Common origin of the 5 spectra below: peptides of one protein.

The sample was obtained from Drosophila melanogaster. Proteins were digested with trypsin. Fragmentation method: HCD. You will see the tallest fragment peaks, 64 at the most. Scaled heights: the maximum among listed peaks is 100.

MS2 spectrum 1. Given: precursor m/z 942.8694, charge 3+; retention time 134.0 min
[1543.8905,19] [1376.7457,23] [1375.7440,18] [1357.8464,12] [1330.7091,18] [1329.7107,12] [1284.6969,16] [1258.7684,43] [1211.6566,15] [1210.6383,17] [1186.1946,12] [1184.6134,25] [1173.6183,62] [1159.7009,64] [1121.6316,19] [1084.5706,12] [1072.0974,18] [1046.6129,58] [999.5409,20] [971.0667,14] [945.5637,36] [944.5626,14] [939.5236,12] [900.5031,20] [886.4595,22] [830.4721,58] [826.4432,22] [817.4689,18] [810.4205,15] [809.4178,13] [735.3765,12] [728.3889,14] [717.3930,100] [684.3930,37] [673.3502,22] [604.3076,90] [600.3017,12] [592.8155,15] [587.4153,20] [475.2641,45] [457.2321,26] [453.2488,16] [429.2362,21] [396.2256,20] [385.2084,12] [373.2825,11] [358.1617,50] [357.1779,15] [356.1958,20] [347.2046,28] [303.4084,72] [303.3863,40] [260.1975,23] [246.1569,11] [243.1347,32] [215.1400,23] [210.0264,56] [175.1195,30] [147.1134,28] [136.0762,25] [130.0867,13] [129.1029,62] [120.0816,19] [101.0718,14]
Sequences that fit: {"LEDVKVSDLGQVGEVVITKDDTLLLK": "almost certain, 99%"}
Labelled peaks: {"147.1134": "y1", "260.1975": "y2", "373.2825": "y3", "587.4153": "y5", "817.4689": "y7", "945.5637": "y8", "1046.6129": "y9", "1159.7009": "y10", "1258.7684": "y11", "1357.8464": "y12", "1543.8905": "y14", "971.0667": "y18++", "1072.0974": "y20++", "1121.6316": "y21++", "243.1347": "b2", "358.1617": "b3", "457.2321": "b4", "684.3930": "b6", "886.4595": "b8", "999.5409": "b9", "1184.6134": "b11", "592.8155": "b11++", "735.3765": "b14++", "129.1029": "y1-H2O", "130.0867": "y1-NH3", "215.1400": "a2", "429.2362": "a4", "385.2084": "int. VGEV", "101.0718": "Q immonium"}

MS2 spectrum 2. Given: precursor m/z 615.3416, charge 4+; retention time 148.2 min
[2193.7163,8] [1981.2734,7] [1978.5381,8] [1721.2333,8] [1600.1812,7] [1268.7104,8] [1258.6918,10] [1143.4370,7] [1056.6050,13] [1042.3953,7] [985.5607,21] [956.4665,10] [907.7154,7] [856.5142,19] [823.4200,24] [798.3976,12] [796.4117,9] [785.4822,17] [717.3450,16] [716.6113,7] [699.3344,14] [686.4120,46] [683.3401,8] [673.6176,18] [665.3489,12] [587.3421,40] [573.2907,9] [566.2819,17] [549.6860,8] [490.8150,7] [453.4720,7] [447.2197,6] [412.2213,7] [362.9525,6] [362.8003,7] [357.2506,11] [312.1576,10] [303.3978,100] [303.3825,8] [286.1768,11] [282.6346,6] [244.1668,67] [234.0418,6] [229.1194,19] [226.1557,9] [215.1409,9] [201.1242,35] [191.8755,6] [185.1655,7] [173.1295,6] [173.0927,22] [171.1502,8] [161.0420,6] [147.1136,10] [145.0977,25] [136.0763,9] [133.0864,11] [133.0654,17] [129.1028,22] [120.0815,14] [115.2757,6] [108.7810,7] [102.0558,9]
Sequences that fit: {"TAITDASGVASLLTTAEAVVTEIPK": "almost certain, 99%"}
Labelled peaks: {"147.1136": "y1", "244.1668": "y2", "357.2506": "y3", "587.3421": "y5", "686.4120": "y6", "785.4822": "y7", "856.5142": "y8", "985.5607": "y9", "1056.6050": "y10", "1258.6918": "y12", "173.0927": "b2", "286.1768": "b3", "573.2907": "b6", "717.3450": "b8", "129.1028": "y1-H2O", "226.1557": "y2-H2O", "699.3344": "b8-H2O", "798.3976": "b9-H2O", "956.4665": "b11-H2O", "145.0977": "a2", "173.1295": "int. SL-CO", "201.1242": "int. SL", "215.1409": "int. IT", "102.0558": "E immonium"}

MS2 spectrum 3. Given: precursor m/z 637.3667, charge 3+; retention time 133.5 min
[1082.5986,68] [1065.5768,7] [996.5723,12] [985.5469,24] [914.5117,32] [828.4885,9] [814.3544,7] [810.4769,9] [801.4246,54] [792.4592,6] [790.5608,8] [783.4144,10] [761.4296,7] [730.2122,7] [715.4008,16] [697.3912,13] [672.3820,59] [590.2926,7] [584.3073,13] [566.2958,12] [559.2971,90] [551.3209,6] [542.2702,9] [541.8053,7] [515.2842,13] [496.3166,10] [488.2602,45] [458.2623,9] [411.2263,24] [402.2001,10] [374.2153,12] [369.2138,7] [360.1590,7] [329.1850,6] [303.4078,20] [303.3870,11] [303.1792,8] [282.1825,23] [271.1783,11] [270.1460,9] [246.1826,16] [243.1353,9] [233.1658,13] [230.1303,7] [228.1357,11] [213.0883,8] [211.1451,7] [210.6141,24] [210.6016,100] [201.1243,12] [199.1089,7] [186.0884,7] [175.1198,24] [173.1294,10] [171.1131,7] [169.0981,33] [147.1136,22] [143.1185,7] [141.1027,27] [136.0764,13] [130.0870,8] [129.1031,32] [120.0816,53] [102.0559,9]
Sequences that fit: {"ISSVQSIIPALELANAQR": "almost certain, 99%"}
Labelled peaks: {"175.1198": "y1", "303.1792": "y2", "374.2153": "y3", "488.2602": "y4", "559.2971": "y5", "672.3820": "y6", "801.4246": "y7", "914.5117": "y8", "985.5469": "y9", "1082.5986": "y10", "541.8053": "y10++", "201.1243": "b2", "515.2842": "b5", "715.4008": "b7", "828.4885": "b8", "996.5723": "b10", "542.2702": "y5-NH3", "783.4144": "y7-H2O", "1065.5768": "y10-NH3", "270.1460": "b3-H2O", "369.2138": "b4-H2O", "584.3073": "b6-H2O", "697.3912": "b7-H2O", "810.4769": "b8-H2O", "173.1294": "a2", "141.1027": "int. PA-CO", "169.0981": "int. PA", "186.0884": "int. AN", "211.1451": "int. IP", "228.1357": "int. VQ", "243.1353": "int. LE", "282.1825": "int. IPA", "329.1850": "int. QSI", "402.2001": "int. SSVQ", "411.2263": "int. PALE", "102.0559": "E immonium"}

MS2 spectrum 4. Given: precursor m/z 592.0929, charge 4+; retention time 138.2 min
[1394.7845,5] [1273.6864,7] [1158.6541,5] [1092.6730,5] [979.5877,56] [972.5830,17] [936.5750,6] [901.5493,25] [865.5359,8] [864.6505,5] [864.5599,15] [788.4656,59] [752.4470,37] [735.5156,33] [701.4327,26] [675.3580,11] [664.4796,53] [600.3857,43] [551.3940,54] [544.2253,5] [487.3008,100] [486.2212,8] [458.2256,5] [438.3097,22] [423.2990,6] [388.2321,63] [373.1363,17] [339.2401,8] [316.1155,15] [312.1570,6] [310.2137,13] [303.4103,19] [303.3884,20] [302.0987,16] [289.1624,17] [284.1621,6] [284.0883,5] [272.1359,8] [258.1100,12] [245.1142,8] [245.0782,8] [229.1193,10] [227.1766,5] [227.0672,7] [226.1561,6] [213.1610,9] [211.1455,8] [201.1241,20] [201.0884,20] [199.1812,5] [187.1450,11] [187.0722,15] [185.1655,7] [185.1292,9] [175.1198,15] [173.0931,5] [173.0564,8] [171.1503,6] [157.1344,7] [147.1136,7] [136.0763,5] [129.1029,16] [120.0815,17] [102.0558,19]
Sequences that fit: {"KPLVIIAEDIDGEALSTLVVNR": "almost certain, 99%"}
Labelled peaks: {"175.1198": "y1", "289.1624": "y2", "388.2321": "y3", "487.3008": "y4", "600.3857": "y5", "701.4327": "y6", "788.4656": "y7", "901.5493": "y8", "972.5830": "y9", "1158.6541": "y11", "1273.6864": "y12", "226.1561": "b2", "339.2401": "b3", "438.3097": "b4", "551.3940": "b5", "664.4796": "b6", "735.5156": "b7", "864.5599": "b8", "979.5877": "b9", "1092.6730": "b10", "272.1359": "y2-NH3", "211.1455": "b4-NH3++", "157.1344": "int. IA-CO", "173.0564": "int. DG", "173.0931": "int. AE-CO", "185.1292": "int. IA", "185.1655": "int. LV-CO", "187.0722": "int. GE", "199.1812": "int. II-CO", "201.0884": "int. AE", "201.1241": "int. LS", "213.1610": "int. LV", "227.0672": "int. ED-H2O", "227.1766": "int. II", "229.1193": "int. DI", "245.0782": "int. ED", "258.1100": "int. GEA", "284.0883": "int. DGE-H2O", "302.0987": "int. DGE", "310.2137": "int. PLV", "316.1155": "int. AED", "373.1363": "int. DGEA", "423.2990": "int. PLVI", "102.0558": "E immonium"}

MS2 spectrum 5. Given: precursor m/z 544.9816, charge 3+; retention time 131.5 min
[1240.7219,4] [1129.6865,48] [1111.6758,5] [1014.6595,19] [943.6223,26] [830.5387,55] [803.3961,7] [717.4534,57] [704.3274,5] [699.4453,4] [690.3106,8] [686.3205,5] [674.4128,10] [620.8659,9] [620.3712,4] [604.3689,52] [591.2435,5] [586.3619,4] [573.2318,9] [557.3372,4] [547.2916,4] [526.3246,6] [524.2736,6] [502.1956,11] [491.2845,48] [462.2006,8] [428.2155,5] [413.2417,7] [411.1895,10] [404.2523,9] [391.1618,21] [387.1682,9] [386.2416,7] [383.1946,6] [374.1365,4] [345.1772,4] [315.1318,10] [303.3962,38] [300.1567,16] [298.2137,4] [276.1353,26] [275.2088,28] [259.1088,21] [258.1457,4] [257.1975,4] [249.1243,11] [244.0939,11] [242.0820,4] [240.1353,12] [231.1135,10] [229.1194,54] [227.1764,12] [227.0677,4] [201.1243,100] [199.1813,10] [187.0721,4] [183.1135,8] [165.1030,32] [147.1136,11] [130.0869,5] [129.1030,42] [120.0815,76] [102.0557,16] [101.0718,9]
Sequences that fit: {"VEFQDALLLLSEKK": "almost certain, 99%"}
Labelled peaks: {"147.1136": "y1", "275.2088": "y2", "404.2523": "y3", "491.2845": "y4", "604.3689": "y5", "717.4534": "y6", "830.5387": "y7", "943.6223": "y8", "1014.6595": "y9", "1129.6865": "y10", "229.1194": "b2", "690.3106": "b6", "803.3961": "b7", "129.1030": "y1-H2O", "130.0869": "y1-NH3", "257.1975": "y2-H2O", "386.2416": "y3-H2O", "586.3619": "y5-H2O", "699.4453": "y6-H2O", "1111.6758": "y10-H2O", "1240.7219": "y11-NH3", "620.3712": "y11-H2O++", "620.8659": "y11-NH3++", "201.1243": "a2", "187.0721": "int. DA", "199.1813": "int. LL-CO", "227.1764": "int. LL", "240.1353": "int. EK-H2O", "244.0939": "int. QD", "258.1457": "int. EK", "276.1353": "int. FQ", "298.2137": "int. ALL", "300.1567": "int. DAL", "315.1318": "int. QDA", "345.1772": "int. SEK", "391.1618": "int. FQD", "413.2417": "int. DALL", "428.2155": "int. QDAL", "462.2006": "int. FQDA", "101.0718": "Q immonium", "102.0557": "E immonium", "120.0815": "F immonium"}

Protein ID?
Heat shock protein 60A (Hsp60A, O02649).

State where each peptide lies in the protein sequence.
VEFQDALLLLSEKK (233-246), ISSVQSIIPALELANAQR (247-264), KPLVIIAEDIDGEALSTLVVNR (265-286), LEDVKVSDLGQVGEVVITKDDTLLLK (330-355), TAITDASGVASLLTTAEAVVTEIPK (523-547).

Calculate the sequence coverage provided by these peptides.
105 of 573 amino acid residues (18%).